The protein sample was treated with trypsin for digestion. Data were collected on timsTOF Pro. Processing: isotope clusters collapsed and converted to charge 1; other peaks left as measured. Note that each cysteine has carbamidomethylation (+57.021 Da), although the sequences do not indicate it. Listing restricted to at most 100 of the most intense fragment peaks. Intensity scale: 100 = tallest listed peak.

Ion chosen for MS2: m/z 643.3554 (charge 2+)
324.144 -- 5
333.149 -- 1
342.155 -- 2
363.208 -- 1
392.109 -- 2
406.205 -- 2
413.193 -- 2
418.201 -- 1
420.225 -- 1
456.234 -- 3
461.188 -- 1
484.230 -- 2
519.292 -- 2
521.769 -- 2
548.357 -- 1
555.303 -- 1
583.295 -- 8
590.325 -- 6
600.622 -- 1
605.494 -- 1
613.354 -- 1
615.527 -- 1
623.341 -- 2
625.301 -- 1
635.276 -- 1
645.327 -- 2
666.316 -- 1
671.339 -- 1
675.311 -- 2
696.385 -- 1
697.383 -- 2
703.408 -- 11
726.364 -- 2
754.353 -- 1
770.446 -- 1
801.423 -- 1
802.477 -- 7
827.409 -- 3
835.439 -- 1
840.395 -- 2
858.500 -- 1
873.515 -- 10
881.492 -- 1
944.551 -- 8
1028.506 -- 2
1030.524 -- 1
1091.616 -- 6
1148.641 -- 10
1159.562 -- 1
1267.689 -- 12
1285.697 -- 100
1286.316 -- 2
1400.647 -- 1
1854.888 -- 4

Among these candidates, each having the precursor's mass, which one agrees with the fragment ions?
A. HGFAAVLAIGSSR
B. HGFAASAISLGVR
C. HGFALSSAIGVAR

The answer is A. Series b and y, matched ions: 14 for A, 8 for B and 6 for C.

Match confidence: near certain
Fragment ions: 324.144 b3-H2O, 342.155 b3, 406.205 y4, 413.193 b4, 456.234 a5, 484.230 b5, 519.292 y5, 555.303 a6, 583.295 b6, 590.325 y6, 696.385 b7, 703.408 y7, 802.477 y8, 873.515 y9, 944.551 y10, 1091.616 y11, 1148.641 y12, 1285.697 precursor